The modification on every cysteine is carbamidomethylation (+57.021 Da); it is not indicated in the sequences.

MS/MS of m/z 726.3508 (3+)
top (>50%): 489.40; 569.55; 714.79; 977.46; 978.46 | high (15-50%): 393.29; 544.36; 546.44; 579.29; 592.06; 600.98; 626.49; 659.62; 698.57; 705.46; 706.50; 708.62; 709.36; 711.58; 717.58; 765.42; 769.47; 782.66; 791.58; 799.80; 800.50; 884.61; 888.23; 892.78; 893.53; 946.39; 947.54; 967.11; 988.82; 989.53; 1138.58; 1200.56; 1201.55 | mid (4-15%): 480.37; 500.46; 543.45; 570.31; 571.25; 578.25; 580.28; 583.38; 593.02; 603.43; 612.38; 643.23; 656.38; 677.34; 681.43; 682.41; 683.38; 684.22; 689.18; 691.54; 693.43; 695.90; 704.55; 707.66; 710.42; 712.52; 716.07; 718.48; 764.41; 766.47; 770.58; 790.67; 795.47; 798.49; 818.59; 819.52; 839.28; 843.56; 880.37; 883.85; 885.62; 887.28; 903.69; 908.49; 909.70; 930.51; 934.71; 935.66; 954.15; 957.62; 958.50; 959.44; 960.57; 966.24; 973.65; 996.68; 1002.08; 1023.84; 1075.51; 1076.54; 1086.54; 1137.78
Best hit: GDRLTLLDDSNPDWWFAR, very strong, 99%
Modifications: none | Monoisotopic mass: 2176.0338 Da | Precursor error: -1.5 ppm | Explained intensity: 29% | Precursor neutral mass: 2176.031 Da | Order not shown by the fragments: G1-L6, F16-A17
Fragment ions: {"489.40": "y7^2", "977.46": "y7", "978.46": "y7 isotope", "600.98": "b11^2", "579.29": "y4", "1200.56": "b11", "765.42": "y5", "393.29": "y3", "1201.55": "b11 isotope", "769.47": "b7", "1002.08": "b17^2", "766.47": "y5 isotope", "580.28": "y4 isotope", "880.37": "y6", "500.46": "b9^2", "770.58": "b7 isotope", "656.38": "b6", "1086.54": "b10"}

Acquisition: The sample derives from Magallana gigas. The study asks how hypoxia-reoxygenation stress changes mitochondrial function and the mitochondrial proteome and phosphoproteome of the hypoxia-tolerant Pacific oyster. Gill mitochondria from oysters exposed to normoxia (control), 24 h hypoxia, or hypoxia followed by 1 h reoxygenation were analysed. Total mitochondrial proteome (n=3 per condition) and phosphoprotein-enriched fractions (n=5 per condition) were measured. Proteolysis: trypsin. The fragment scans are low resolution (about ±0.5 m/z).